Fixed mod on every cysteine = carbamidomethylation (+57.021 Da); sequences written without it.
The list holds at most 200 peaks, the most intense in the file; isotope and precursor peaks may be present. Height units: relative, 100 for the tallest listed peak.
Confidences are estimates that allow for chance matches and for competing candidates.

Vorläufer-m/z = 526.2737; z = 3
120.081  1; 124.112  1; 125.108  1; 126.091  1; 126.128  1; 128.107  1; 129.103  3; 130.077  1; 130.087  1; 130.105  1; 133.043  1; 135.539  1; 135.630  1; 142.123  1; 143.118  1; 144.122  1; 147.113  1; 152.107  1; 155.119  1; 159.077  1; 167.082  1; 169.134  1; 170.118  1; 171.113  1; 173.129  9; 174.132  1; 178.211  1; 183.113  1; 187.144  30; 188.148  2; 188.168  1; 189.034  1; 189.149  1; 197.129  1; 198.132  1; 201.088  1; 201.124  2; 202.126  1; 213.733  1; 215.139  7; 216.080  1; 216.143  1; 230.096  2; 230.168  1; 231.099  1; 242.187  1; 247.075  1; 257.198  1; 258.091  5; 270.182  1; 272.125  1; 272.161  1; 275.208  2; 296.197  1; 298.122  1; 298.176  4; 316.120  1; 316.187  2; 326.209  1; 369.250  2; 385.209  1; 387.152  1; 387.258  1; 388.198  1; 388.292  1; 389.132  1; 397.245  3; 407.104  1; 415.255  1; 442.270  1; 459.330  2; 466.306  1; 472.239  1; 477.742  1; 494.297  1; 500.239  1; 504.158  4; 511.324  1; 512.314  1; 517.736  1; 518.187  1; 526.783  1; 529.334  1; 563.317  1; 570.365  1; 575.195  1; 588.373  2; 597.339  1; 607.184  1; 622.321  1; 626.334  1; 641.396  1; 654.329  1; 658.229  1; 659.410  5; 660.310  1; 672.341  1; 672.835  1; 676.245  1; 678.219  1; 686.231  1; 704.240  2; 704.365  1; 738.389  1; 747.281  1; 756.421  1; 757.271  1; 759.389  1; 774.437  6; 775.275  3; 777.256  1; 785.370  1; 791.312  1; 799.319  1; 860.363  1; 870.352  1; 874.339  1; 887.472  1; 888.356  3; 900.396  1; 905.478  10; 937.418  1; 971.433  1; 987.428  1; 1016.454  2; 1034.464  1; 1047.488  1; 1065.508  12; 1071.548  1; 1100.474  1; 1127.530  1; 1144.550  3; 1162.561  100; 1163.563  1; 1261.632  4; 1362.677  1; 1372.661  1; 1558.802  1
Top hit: TLTVPCMDAEALKK
P(correct): 99%
Alternative assignments: none
Modifications: only the fixed ones
Molecular formula: C67H117N17O22S2
Precursor mass error: -0.5 ppm
Matched intensity: 91%
Bond coverage: 13 of 13
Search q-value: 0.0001
From protein: Large ribosomal subunit protein uL1 (LOC113492909, A0A7E5VDT0)
Protein positions: 79-92
Species: Trichoplusia ni
Neutral mass: 1575.799 Da
Order not shown by the fragments: none
Interpreted peaks:
y1-18	129.103
y1-17	130.087
y1-18 13C	130.105
imm. C(cam)	133.043
y1	147.113
internal-TV-28	173.129
internal-TV-28 13C	174.132
internal-TV-18	183.113
a2	187.144
a2 13C	188.148
a2 13C2	189.149
b2-18	197.129
b2-18 13C	198.132
internal-AE	201.088
internal-TV	201.124
internal-TV 13C	202.126
b2	215.139
b2 13C	216.143
internal-PC-28	230.096
y4^2	230.168
internal-PC-28 13C	231.099
internal-LK	242.187
internal-MD	247.075
y2-18	257.198
internal-PC	258.091
internal-AEA	272.125
y2	275.208
b3-18	298.176
b3	316.187
internal-AEAL	385.209
internal-DAEA	387.152
a4	387.258
y3	388.292
internal-PCM	389.132
b4-18	397.245
internal-CMD	407.104
b4	415.255
internal-EALK	442.270
y4	459.330
b5-18	494.297
internal-PCMD	504.158
b5	512.314
y5-18	570.365
internal-PCMDA	575.195
y5	588.373
y6-18	641.396
b6-18	654.329
y6	659.410
b6	672.341
internal-PCMDAE	704.240
y13^2	738.389
y7-18	756.421
y7	774.437
b7-18	785.370
y8-18	887.472
b8-18	900.396
y8	905.478
b9-18	971.433
y9	1065.508
b10-18	1100.474
y10-18	1144.550
y10	1162.561
y10 13C	1163.563
y11	1261.632
y12	1362.677

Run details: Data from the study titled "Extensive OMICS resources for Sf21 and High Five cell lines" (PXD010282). Species listed for the study: Spodoptera frugiperda and Trichoplusia ni. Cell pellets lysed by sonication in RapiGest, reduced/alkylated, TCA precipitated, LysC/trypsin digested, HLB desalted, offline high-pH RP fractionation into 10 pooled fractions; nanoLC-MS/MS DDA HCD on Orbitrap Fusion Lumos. Sample details: strain: High Five; material: cells; extract: tryptic peptides, high pH reversed-phase prefractionated; method: MaxQuant Andromeda peak list, HCD FTMS. Digestion protease: trypsin. The software merged each recognised isotope cluster into one peak at charge 1.